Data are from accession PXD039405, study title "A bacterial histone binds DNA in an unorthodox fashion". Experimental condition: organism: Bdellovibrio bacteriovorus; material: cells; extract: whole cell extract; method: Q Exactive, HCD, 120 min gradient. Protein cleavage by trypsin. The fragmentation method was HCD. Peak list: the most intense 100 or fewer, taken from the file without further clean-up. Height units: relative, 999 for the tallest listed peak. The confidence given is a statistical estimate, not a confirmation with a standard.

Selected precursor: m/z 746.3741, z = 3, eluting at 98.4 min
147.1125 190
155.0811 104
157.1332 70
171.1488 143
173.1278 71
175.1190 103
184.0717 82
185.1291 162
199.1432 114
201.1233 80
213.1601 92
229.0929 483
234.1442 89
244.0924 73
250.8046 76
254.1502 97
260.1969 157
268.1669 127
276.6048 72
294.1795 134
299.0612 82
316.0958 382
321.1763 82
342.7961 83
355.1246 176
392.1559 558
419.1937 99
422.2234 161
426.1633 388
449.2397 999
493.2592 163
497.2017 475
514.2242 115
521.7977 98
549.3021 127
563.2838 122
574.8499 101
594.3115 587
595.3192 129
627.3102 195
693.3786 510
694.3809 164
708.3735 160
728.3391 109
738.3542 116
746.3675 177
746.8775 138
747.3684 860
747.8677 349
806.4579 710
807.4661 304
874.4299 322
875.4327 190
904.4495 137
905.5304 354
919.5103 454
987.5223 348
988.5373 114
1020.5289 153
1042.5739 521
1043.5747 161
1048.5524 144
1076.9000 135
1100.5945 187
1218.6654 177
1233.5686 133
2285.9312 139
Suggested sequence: QADGAALVSSGNNM(+15.99)VLVTATSSK - secure
Chemical formula: C91H157N27O36S; Monoisotopic mass: 2236.1005 Da; Precursor error: -0.0 ppm; Intensity explained: 35%; Backbone bonds with an ion: 11 of 22; Protein: Polyribonucleotide nucleotidyltransferase (pnp, Q6MMS2); Species: Bdellovibrio bacteriovorus
Marked peaks: y1 at 147.1125, y2 at 234.1442, ADG internal at 244.0924, y3 at 321.1763, b4-NH3 at 355.1246, y4 at 422.2234, b5-NH3 at 426.1633, y5 at 493.2592, b6-NH3 at 497.2017, b6 at 514.2242, y6 at 594.3115, y6 isotope at 595.3192, b7 at 627.3102, y7 at 693.3786, y7 isotope at 694.3809, b8-H2O at 708.3735, parent+++ at 746.3675, y8 at 806.4579, y8 isotope at 807.4661, y9 at 905.5304